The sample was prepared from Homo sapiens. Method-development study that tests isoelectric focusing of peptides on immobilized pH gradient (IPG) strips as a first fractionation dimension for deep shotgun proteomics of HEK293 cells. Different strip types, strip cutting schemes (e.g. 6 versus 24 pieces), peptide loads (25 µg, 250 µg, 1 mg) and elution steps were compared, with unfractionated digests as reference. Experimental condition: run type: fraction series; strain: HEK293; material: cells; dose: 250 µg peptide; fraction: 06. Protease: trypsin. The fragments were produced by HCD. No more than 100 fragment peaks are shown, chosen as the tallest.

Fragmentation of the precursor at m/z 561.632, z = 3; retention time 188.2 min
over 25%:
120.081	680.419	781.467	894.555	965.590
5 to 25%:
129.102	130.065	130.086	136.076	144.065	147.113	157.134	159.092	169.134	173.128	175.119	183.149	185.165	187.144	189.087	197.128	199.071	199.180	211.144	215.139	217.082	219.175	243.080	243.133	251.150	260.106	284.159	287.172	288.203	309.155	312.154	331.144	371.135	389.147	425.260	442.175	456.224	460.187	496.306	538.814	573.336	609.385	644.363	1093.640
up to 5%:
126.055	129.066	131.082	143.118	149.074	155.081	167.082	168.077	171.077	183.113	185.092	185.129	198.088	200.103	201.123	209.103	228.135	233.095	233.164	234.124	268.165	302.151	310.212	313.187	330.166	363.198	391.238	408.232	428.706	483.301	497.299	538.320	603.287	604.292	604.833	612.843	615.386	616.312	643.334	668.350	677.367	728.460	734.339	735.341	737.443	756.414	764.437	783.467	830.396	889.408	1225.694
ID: N(deam)TIEMQAITALAHLR - 99%
Elemental formula: C72H123N21O23S
Bond coverage: 13 of 14
Protein: GTP-binding protein 4 (GTPBP4, Q9BZE4)
Residues: 234-248
Protein's organism: Homo sapiens
Order not fixed by the main ion series: N1-T2
Interpreted peaks: 157.13 internal AI-CO; 175.12 y1; 185.13 internal AI; 187.14 internal TI-CO; 189.09 a2; 197.13 internal TI-H2O; 199.07 b2-H2O; 200.10 internal QA; 209.10 internal AH; 215.14 internal TI; 217.08 b2; 243.13 internal IE; 251.15 internal HL; 260.11 internal MQ; 288.20 y2; 312.15 b3-H2O; 313.19 internal QAI; 330.17 b3; 331.14 internal MQA; 371.14 internal EMQ-H2O; 389.15 internal EMQ; 391.24 y7²⁺; 408.23 y3-NH3; 425.26 y3; 442.18 b4-NH3; 460.19 internal EMQA; 483.30 y9²⁺; 496.31 y4; 538.32 y10-H2O²⁺; 538.81 y10-NH3²⁺; 609.39 y5; 612.84 y11²⁺; 677.37 y12²⁺; 680.42 y6; 764.44 y7-NH3; 781.47 y7; 894.56 y8; 965.59 y9; 1093.64 y10